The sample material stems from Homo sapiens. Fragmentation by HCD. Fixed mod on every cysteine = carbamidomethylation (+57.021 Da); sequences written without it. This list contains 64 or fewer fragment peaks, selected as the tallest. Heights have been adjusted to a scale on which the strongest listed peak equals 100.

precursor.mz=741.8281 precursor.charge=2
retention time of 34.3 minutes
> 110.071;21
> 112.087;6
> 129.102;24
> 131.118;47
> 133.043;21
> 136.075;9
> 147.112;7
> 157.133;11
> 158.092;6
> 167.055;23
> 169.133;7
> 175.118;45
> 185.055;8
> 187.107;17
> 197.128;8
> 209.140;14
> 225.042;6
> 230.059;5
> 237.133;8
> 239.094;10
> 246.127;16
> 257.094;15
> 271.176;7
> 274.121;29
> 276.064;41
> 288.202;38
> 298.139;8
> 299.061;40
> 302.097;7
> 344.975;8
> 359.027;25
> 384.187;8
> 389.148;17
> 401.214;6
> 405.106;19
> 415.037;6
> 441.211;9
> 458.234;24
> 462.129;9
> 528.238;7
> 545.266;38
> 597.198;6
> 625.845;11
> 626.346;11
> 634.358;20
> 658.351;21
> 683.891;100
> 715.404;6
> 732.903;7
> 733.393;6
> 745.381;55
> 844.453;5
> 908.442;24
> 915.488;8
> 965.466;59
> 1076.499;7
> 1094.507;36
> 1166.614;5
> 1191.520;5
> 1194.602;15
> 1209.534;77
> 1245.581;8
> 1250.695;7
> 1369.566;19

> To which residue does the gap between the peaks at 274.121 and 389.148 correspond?
The gap amounts to 115.027; the matching residue is aspartate (D) at residue mass 115.027.

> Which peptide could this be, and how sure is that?
* ICDEGYSLSGPER | 0.99

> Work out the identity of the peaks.
175.118  y_1
401.214  y_3
458.234  y_4
545.266  y_5
658.351  y_6
745.381  y_7
908.442  y_8
965.466  y_9
1094.507  y_10
1209.534  y_11
1369.566  y_12
274.121  b_2
389.148  b_3
158.092  y_1-17
384.187  y_3-17
441.211  y_4-17
528.238  y_5-17
1076.499  y_10-18
1191.520  y_11-18
246.127  a_2
276.064  internal CD
302.097  internal DEG
405.106  internal CDE
462.129  internal CDEG
112.087  imm. R-17
133.043  imm. C(cam)
136.075  imm. Y

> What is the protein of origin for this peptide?
P-selectin (SELP, P16109), residues 539 to 551.

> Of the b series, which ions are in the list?
b2 and b3.

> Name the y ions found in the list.
y1, y3, y4, y5, y6, y7, y8, y9, y10, y11 and y12.

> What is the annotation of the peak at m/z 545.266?
That peak, m/z 545.266, is y_5: the last 5 residues (SGPER), charge 1+.